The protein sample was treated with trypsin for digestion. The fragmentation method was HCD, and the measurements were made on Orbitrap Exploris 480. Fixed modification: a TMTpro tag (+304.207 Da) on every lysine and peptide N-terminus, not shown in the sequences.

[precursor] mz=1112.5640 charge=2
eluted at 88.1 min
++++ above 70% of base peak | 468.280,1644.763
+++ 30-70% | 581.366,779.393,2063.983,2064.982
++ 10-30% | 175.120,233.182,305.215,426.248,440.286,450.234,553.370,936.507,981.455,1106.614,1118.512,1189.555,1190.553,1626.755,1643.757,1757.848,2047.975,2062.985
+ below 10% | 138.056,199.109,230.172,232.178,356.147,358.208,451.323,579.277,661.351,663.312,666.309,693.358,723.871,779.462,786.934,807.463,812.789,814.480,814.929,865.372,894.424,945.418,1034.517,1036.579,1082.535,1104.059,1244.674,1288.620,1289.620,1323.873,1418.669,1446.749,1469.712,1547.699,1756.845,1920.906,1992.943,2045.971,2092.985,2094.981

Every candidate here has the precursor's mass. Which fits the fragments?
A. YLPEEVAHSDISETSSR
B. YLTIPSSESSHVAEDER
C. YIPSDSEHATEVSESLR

Pick A, YLPEEVAHSDISETSSR.

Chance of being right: 0.99
Matched peaks:
* 175.120 = y1
* 305.215 = intact tag
* 356.147 = internal PEE
* 440.286 = a1
* 450.234 = y4
* 468.280 = b1
* 553.370 = a2
* 579.277 = y5
* 581.366 = b2
* 663.312 = internal PEEVAH
* 666.309 = y6
* 779.393 = y7
* 779.462 = a4
* 807.463 = b4
* 894.424 = y8
* 936.507 = b5
* 981.455 = y9
* 1104.059 = precursor-NH3^2
* 1106.614 = b7
* 1118.512 = y10
* 1189.555 = y11
* 1288.620 = y12
* 1289.620 = y12 isotope
* 1643.757 = y15
* 1756.845 = y16